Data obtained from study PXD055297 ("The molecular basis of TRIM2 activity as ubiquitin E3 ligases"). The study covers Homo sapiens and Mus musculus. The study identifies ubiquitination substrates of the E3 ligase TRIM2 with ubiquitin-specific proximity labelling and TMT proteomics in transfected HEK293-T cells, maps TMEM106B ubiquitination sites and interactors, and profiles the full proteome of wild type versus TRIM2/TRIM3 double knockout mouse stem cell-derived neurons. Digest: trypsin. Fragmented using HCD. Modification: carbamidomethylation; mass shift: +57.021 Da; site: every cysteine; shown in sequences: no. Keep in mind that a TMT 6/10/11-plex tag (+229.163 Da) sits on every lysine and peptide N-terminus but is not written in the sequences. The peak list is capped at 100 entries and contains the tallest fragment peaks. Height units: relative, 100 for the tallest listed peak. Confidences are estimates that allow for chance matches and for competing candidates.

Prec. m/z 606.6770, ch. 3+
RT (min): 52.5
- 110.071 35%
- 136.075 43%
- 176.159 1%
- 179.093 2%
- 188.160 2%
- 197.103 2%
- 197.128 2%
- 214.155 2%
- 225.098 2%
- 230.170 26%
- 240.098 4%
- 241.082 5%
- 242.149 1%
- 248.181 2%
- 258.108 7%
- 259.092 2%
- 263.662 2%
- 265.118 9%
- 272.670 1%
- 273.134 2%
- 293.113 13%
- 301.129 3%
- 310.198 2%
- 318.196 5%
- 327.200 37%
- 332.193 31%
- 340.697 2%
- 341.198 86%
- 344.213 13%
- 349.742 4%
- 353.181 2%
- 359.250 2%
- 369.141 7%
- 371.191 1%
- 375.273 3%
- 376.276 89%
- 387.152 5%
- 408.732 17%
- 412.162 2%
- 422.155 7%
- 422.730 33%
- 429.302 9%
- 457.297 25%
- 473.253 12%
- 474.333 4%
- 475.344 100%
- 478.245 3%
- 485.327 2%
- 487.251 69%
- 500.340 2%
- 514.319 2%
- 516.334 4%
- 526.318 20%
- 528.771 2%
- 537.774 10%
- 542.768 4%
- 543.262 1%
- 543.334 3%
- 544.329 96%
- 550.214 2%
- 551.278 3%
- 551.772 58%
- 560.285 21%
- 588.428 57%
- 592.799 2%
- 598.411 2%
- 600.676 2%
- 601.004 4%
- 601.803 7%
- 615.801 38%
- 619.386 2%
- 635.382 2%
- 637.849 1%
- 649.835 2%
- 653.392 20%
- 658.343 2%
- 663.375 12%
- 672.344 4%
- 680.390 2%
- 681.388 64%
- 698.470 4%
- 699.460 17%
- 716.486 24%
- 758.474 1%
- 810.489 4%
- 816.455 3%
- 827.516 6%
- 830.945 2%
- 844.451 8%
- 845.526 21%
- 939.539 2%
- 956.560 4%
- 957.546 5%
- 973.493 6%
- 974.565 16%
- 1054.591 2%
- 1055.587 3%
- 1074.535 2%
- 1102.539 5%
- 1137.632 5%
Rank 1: NISHYEEQLVK
Match probability: 99%
PTMs: only the fixed ones
Chemical formula: C76[13C]8H134N18[15N]2O24
Calculated monoisotopic mass: 1817.0089 Da
Cleavages seen: 10 of 10
Order not shown by the fragments: none
What each peak is:
imm. H: 110.071
imm. Y: 136.075
internal SH-CO: 197.103
internal QL-CO: 214.155
internal SH: 225.098
cleaved tag: 230.170
internal EQ-H2O: 240.098
internal EE-H2O: 241.082
internal QL: 242.149
internal EQ: 258.108
internal EE: 259.092
internal YE-CO: 265.118
internal HY-CO: 273.134
internal YE: 293.113
internal HY: 301.129
b4-H2O++: 332.193
b4++: 341.198
b1: 344.213
internal EQL-H2O: 353.181
y1-NH3: 359.250
internal EEQ-H2O: 369.141
internal EQL: 371.191
y1: 376.276
internal EEQ: 387.152
internal YEE: 422.155
b5++: 422.730
a2: 429.302
b2: 457.297
y2: 475.344
b6-H2O++: 478.245
b6++: 487.251
a3: 516.334
b3-H2O: 526.318
b7-H2O++: 542.768
b7-NH3++: 543.262
b3: 544.329
internal YEEQ: 550.214
b7++: 551.772
y3: 588.428
precursor-H2O+++: 600.676
precursor-NH3+++: 601.004
b8++: 615.801
y8++: 637.849
a4: 653.392
b4-H2O: 663.375
b9++: 672.344
b4: 681.388
y4-NH3: 699.460
y4: 716.486
a5: 816.455
y5-H2O: 827.516
b5: 844.451
y5: 845.526
y6-H2O: 956.560
y6-NH3: 957.546
b6: 973.493
y6: 974.565
a7: 1074.535
b7: 1102.539
y7: 1137.632